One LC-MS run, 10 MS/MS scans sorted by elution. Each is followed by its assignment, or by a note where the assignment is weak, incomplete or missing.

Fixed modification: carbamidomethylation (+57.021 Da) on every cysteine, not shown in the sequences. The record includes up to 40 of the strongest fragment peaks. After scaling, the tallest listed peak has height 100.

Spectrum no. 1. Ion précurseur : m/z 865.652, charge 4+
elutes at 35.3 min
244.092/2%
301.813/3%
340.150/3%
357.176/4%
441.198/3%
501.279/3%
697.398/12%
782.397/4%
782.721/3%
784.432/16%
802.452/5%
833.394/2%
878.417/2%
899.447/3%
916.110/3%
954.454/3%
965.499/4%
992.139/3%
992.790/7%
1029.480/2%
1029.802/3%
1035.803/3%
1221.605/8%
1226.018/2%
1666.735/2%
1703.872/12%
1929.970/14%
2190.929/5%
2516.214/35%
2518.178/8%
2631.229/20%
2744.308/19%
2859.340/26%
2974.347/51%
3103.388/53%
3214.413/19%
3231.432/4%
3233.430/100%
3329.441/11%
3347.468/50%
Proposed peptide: LNEEDDIDGDREEPETRPQPPQDSPVTQPR [fairly confident, 90%]
Explained peaks: {"501.279": "y4", "697.398": "y6", "784.432": "y7", "899.447": "y8", "1221.605": "y11", "1703.872": "y15", "1929.970": "y17", "965.499": "y17++", "2516.214": "y22", "2631.229": "y23", "2744.308": "y24", "2859.340": "y25", "2974.347": "y26", "992.139": "y26+++", "3103.388": "y27", "357.176": "b3", "3214.413": "y28-H2O", "3329.441": "y29-NH3", "340.150": "b3-NH3", "244.092": "NE internal"}

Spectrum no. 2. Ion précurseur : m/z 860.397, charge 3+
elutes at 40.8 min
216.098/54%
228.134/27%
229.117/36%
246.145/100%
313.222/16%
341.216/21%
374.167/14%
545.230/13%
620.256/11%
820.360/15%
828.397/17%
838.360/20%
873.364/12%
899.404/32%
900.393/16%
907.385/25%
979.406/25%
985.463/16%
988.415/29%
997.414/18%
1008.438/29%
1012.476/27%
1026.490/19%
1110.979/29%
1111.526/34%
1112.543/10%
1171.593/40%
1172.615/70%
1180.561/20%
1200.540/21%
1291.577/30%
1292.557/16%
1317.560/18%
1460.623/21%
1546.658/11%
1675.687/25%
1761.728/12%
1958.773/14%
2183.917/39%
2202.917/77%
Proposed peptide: SQGTSQTSSSHTQTQESSSGLGGLLN [fairly confident, 90%]
Explained peaks: {"246.145": "y2", "216.098": "b2", "374.167": "b4", "1317.560": "b13", "1546.658": "b15", "1675.687": "b16", "838.360": "b16++", "997.414": "b20++", "1110.979": "b23++", "228.134": "y2-H2O", "229.117": "y2-NH3", "341.216": "y3-H2O", "873.364": "b17-NH3++", "988.415": "b20-H2O++", "2202.917": "b23-H2O"}

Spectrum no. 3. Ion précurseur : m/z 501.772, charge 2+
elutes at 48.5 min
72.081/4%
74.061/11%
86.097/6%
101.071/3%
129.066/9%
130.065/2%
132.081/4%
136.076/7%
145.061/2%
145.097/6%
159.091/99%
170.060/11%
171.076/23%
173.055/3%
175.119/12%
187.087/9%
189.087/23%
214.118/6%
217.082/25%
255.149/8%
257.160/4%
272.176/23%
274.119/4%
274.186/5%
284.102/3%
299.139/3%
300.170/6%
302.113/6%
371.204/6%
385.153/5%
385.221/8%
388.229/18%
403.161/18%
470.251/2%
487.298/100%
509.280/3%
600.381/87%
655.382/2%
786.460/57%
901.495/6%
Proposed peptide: TDWIVNVR [confident, 99%]
Explained peaks: {"175.119": "y1", "274.186": "y2", "388.229": "y3", "487.298": "y4", "600.381": "y5", "786.460": "y6", "901.495": "y7", "217.082": "b2", "403.161": "b3", "257.160": "y2-NH3", "371.204": "y3-NH3", "385.221": "y6-NH3++", "385.153": "b3-H2O", "74.061": "a1", "189.087": "a2", "214.118": "VN internal", "272.176": "WI-CO internal", "274.119": "DW-CO internal", "300.170": "WI internal", "302.113": "DW internal", "72.081": "imm. V", "86.097": "imm. L/I", "159.091": "imm. W"}

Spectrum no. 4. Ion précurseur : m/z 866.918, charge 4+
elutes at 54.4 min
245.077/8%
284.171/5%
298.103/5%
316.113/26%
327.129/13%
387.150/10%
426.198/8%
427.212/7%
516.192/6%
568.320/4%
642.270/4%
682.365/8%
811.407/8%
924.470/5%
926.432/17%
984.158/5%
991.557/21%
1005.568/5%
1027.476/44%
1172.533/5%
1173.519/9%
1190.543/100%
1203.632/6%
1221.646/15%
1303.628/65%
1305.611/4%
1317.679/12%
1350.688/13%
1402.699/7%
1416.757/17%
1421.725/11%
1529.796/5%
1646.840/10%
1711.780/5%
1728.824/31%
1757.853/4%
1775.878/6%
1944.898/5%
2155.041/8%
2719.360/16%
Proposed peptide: ADEAETEPLRPTPITDPN(+0.98)NVIYTDENGVQHK [tentative, 50%]; alternatively ADEAETEPLRPTPITDPNN(+0.98)VIYTDENGVQHK [tentative, 50%]
Localization is not certain.
Explained peaks for the leading candidate: {"284.171": "y2", "568.320": "y5", "682.365": "y6", "811.407": "y7", "926.432": "y8", "1027.476": "y9", "1190.543": "y10", "1303.628": "y11", "1402.699": "y12", "1728.824": "y15", "1944.898": "y17", "2155.041": "y19", "2719.360": "y24", "316.113": "b3", "387.150": "b4", "516.192": "b5", "1172.533": "y10-H2O", "1173.519": "y10-NH3", "1711.780": "y15-NH3", "298.103": "b3-H2O", "245.077": "DE internal", "327.129": "PN(+0.98)N internal", "426.198": "PN(+0.98)NV internal"}

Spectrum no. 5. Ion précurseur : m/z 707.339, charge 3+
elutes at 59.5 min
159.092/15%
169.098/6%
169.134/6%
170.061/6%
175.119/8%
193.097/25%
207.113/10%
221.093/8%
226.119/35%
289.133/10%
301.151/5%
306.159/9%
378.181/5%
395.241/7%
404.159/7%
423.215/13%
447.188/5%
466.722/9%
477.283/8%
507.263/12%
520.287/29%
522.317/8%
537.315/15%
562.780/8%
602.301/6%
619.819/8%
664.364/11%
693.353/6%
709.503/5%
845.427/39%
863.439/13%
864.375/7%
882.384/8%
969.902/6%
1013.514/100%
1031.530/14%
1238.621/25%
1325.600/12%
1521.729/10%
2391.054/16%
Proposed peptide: unassigned

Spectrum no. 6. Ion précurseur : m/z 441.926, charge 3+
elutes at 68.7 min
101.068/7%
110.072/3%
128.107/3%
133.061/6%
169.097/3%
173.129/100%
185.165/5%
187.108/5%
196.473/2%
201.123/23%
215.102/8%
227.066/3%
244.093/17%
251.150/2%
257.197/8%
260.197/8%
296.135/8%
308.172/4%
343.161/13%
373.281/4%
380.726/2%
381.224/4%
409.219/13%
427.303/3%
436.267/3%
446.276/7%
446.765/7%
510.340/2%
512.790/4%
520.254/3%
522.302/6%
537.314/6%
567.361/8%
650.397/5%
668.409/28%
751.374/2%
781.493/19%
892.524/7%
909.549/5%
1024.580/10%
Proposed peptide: SLVDQITGHLKL [confident, 99%]
Explained peaks: {"260.197": "y2", "373.281": "y3", "510.340": "y4", "567.361": "y5", "668.409": "y6", "781.493": "y7", "909.549": "y8", "1024.580": "y9", "512.790": "y9++", "201.123": "b2", "650.397": "y6-H2O", "892.524": "y8-NH3", "446.276": "y8-H2O++", "446.765": "y8-NH3++", "173.129": "a2", "187.108": "VD-CO internal", "215.102": "VD internal", "244.093": "DQ internal", "251.150": "HL internal", "296.135": "TGH internal", "308.172": "GHL internal", "343.161": "VDQ internal", "409.219": "ITGH internal", "436.267": "GHLK internal", "110.072": "imm. H"}

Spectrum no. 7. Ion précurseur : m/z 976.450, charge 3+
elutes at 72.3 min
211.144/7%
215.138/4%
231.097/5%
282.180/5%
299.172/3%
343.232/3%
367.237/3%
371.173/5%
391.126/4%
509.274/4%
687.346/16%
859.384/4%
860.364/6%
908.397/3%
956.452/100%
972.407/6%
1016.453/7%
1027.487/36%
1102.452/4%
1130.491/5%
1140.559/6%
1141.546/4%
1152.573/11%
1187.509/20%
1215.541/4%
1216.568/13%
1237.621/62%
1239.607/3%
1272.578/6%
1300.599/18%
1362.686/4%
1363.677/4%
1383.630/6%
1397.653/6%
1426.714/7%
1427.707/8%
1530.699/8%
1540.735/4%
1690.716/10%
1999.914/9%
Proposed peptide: LESFHMDGVNGITECPIAPGDTFTYR [fairly confident, 90%]
Explained peaks: {"687.346": "y5", "859.384": "y7", "956.452": "y8", "1027.487": "y9", "1140.559": "y10", "1237.621": "y11", "1397.653": "y12", "860.364": "b7", "1016.453": "b9", "1130.491": "b10", "1187.509": "b11", "1300.599": "b12", "1530.699": "b14", "1690.716": "b15", "1383.630": "b13-H2O", "215.138": "a2", "211.144": "PI internal", "231.097": "TE internal", "282.180": "PIA internal", "371.173": "CPI internal", "391.126": "TEC internal"}

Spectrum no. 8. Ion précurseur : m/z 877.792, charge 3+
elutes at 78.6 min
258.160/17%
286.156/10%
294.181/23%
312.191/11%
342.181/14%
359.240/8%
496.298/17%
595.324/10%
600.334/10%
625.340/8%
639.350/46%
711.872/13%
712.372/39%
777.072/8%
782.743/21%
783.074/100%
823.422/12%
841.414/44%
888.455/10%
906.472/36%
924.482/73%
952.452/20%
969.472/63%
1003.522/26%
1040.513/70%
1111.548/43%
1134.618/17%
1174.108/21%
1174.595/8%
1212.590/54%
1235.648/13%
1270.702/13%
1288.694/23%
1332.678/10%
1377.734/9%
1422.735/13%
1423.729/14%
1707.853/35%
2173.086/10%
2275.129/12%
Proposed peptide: WVPPFPTVPSTPLTAAQQ(+0.98)SEHALR [confident, 98%]
Explained peaks: {"359.240": "y3", "496.298": "y4", "625.340": "y5", "712.372": "y6", "841.414": "y7", "969.472": "y8", "1040.513": "y9", "1111.548": "y10", "1212.590": "y11", "1422.735": "y13", "711.872": "y13++", "1707.853": "y16", "782.743": "y22+++", "286.156": "b2", "924.482": "b8", "952.452": "y8-NH3", "906.472": "b8-H2O", "1003.522": "b9-H2O", "258.160": "a2", "294.181": "VPP internal", "312.191": "TPL internal", "342.181": "PPF internal", "639.350": "PPFPTV internal", "1423.729": "y13 13C"}

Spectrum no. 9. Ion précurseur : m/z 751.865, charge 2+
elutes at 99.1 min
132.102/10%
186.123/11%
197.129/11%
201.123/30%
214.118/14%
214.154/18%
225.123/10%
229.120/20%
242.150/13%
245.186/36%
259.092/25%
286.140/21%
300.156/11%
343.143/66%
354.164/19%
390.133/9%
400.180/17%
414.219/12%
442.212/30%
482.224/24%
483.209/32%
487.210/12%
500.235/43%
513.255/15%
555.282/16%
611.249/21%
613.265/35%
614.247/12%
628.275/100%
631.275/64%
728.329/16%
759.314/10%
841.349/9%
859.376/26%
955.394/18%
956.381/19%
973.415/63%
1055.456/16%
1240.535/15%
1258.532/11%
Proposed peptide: QIEEMPMNVADLI [confident, 99%]
Explained peaks: {"132.102": "y1", "245.186": "y2", "242.150": "b2", "500.235": "b4", "631.275": "b5", "728.329": "b6", "859.376": "b7", "973.415": "b8", "1258.532": "b11", "225.123": "b2-NH3", "354.164": "b3-NH3", "482.224": "b4-H2O", "483.209": "b4-NH3", "613.265": "b5-H2O", "614.247": "b5-NH3", "841.349": "b7-H2O", "955.394": "b8-H2O", "956.381": "b8-NH3", "1055.456": "b9-NH3", "1240.535": "b11-H2O", "214.154": "a2", "186.123": "NV-CO internal", "201.123": "DL-CO internal", "214.118": "NV internal", "229.120": "DL internal", "259.092": "EE internal", "286.140": "VAD internal", "300.156": "ADL internal", "343.143": "PMN internal", "390.133": "EEM internal", "400.180": "NVAD internal", "442.212": "PMNV internal", "628.275": "PMNVAD internal"}

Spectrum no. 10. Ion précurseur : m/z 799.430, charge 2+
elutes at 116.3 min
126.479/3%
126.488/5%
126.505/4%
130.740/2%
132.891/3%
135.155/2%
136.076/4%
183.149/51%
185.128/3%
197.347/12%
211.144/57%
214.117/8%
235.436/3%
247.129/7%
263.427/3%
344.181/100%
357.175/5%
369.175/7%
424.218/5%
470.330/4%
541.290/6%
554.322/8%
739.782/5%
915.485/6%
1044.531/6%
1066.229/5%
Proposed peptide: AAALDVFNLEPLPLD [fairly confident, 90%]
Explained peaks: {"247.129": "y2", "344.181": "y3", "554.322": "y5", "214.117": "b3", "541.290": "b6", "915.485": "b9", "1044.531": "b10", "424.218": "b5-H2O", "183.149": "PL-CO internal", "185.128": "AL internal", "211.144": "PL internal", "357.175": "NLE internal"}

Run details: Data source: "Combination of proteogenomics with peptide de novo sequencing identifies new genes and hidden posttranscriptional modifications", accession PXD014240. Organism: Sordaria macrospora. The proteins underwent trypsin digestion.